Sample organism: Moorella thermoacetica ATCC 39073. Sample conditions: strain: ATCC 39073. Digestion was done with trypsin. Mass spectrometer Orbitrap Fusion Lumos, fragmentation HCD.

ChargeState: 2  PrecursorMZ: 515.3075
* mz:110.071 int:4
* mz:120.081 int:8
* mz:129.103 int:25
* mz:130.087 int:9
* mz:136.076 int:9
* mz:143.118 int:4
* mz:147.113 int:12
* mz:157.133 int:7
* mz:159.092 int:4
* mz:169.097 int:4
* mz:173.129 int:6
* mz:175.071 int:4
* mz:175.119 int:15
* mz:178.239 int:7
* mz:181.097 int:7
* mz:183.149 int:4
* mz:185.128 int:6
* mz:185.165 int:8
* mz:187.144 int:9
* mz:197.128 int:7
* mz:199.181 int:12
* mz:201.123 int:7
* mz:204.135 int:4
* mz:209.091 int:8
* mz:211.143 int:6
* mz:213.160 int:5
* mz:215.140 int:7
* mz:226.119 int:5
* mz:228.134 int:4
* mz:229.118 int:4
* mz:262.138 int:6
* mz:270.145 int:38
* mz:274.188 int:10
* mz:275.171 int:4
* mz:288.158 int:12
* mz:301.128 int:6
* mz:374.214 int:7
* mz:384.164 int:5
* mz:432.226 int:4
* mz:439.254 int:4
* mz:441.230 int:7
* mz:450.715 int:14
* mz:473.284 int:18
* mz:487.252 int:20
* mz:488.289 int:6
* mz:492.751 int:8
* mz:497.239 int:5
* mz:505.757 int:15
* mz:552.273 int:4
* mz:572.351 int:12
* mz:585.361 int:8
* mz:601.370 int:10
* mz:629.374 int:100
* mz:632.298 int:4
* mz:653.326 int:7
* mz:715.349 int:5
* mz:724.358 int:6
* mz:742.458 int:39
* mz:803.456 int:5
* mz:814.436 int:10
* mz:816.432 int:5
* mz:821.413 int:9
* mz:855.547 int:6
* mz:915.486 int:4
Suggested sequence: SSLIGVVAQR
Posterior probability: 99%
Modified residues: none; Molecular formula: C44H80N14O14; Theoretical neutral mass: 1028.5978 Da; Intensity explained: 39%; Cleavages seen: 7 of 9; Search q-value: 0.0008; Precursor neutral mass: 1028.600 Da; Order taken from the database: A8-Q9
Annotation: 629.374 y6, 742.458 y7, 270.145 b3-H2O, 473.284 y4, 175.119 y1, 288.158 b3, 572.351 y5, 374.214 y3, 855.547 y8, 175.071 b2